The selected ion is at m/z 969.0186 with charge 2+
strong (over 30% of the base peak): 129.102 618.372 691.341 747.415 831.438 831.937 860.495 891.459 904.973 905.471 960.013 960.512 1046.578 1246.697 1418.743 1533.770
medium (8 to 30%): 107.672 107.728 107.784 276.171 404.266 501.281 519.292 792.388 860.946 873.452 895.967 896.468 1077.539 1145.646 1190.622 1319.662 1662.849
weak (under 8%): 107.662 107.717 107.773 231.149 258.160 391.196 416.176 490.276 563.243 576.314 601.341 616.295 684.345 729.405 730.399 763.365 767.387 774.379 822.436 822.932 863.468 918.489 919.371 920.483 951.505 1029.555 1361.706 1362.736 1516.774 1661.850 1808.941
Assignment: KFKDGDTVWIEPFRAK
Probability correct: 0.99
Lower-ranked matches: none close
Elemental formula: C91H137N23O24
Theoretical neutral mass: 1936.0207 Da
Precursor mass error: +1.0 ppm
Explained intensity: 88%
Bonds covered: 12 of 15
Species: Akkermansia muciniphila
Residues whose order the peaks leave open: P12-A15
Peaks accounted for:
129.102 → y1-H2O
258.160 → b2-H2O
276.171 → b2
391.196 → internal FKD
404.266 → b3
416.176 → internal KDGD
501.281 → b4-H2O
519.292 → b4
576.314 → b5
601.341 → y5-NH3
618.372 → y5
691.341 → b6
729.405 → y6-H2O
747.415 → y6
767.387 → y13++
774.379 → b7-H2O
792.388 → b7
822.436 → y14-H2O++
822.932 → y14-H2O++ isotope
831.438 → y14++
831.937 → y14++ isotope
860.495 → y7
863.468 → a8
873.452 → b8-H2O
891.459 → b8
895.967 → b15++
896.468 → b15++ isotope
904.973 → y15++
905.471 → y15++ isotope
960.013 → precursor-H2O++
960.512 → precursor-NH3++
1029.555 → y8-NH3
1046.578 → y8
1077.539 → b9
1145.646 → y9
1190.622 → b10
1246.697 → y10
1319.662 → b11
1418.743 → y12
1533.770 → y13
1661.850 → y14
1662.849 → y14 isotope
1808.941 → y15

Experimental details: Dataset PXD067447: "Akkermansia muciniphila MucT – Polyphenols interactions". Taxon: Akkermansia muciniphila ATCC BAA-835. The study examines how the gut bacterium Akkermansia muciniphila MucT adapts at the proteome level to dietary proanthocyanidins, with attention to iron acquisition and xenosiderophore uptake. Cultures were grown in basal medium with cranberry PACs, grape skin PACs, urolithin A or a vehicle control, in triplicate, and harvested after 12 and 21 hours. Recorded for this sample: strain: MucT (ATCC BAA-835); material: cells; medium: basal medium; treatment: vehicle control; time: 12 h. The peptides come from proteins digested with trypsin. Which instrument and fragmentation? Orbitrap Exploris 480 and HCD.